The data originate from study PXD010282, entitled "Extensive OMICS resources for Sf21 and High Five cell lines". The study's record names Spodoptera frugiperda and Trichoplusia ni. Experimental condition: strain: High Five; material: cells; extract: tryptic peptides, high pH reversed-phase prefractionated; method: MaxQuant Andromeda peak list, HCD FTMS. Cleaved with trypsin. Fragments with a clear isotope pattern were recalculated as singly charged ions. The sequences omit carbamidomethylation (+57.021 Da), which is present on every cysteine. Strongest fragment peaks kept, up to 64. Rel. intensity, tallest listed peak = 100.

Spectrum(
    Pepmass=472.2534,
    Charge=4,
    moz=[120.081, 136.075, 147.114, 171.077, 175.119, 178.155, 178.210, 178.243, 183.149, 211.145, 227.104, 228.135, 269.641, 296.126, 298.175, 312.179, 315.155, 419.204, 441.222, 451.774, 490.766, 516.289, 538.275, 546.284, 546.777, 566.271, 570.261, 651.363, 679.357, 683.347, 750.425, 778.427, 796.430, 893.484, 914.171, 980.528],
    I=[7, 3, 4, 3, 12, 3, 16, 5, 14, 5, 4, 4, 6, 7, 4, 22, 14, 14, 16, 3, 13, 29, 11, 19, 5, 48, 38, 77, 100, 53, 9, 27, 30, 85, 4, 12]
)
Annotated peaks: {"b5": 679.357, "y7": 893.484, "a5": 651.363, "y5": 683.347, "b4": 566.271, "y4": 570.261, "y6": 796.430, "b6": 778.427, "y2": 312.179, "y9-NH3^2": 546.284, "y3": 441.222, "internal PL-CO": 183.149, "b3": 419.204, "y8^2": 490.766, "y1": 175.119, "y8": 980.528, "a4": 538.275, "a6": 750.425, "imm(F)": 120.081, "internal PL": 211.145, "internal VQ": 228.135, "internal SPL": 298.175}
Call: FRDFLVQSPLLEEHR 99%
PTMs: none | Calculated monoisotopic mass: 1884.9846 Da | Cleavages seen: 12 of 14 | Protein: Arginyl-tRNA--protein transferase 1 (LOC113492486, A0A7E5VBU5) | Location: 295-309 | Protein's organism: Trichoplusia ni